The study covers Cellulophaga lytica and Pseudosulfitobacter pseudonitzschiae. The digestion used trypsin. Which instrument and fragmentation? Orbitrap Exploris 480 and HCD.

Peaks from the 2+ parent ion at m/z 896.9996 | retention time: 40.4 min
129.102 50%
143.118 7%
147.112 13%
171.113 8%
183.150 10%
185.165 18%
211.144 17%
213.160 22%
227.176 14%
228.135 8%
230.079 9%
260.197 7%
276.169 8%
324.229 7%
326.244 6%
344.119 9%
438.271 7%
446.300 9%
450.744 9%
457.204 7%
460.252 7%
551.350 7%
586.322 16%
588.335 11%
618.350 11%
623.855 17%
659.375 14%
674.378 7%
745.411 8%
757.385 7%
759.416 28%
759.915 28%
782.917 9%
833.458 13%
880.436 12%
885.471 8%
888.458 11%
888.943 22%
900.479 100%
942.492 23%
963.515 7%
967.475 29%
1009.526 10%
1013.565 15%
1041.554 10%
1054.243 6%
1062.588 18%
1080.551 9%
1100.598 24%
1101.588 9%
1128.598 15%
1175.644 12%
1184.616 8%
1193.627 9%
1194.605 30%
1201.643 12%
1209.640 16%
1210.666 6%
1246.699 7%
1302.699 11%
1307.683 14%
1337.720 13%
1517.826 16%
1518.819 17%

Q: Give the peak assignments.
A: 129.102 (y1-H2O), 147.112 (y1), 260.197 (y2), 276.169 (b2), 324.229 (internal-PLI), 438.271 (internal-PLIN), 446.300 (y4), 588.335 (b10++), 618.350 (y6), 759.416 (y14++), 759.915 (y14++ M+1), 880.436 (y8), 967.475 (y9), 1080.551 (y10), 1175.644 (b10), 1194.605 (y11), 1307.683 (y12), 1517.826 (y14), 1518.819 (y14 M+1)

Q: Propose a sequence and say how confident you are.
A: KFPLINISFDGDSVIK, probability 99%

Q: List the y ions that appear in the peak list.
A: y1, y2, y4, y6, y8, y9, y10, y11, y12 and y14.

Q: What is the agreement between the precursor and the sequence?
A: Taking 896.9958 as the calculated m/z, the error equals +4.2 ppm.

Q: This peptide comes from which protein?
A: Dihydrolipoamide acetyltransferase component of pyruvate dehydrogenase complex (Celly_0487, F0R9Z3, Cellulophaga lytica), residues 286 to 301.

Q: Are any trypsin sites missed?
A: It contains 1, located after K1.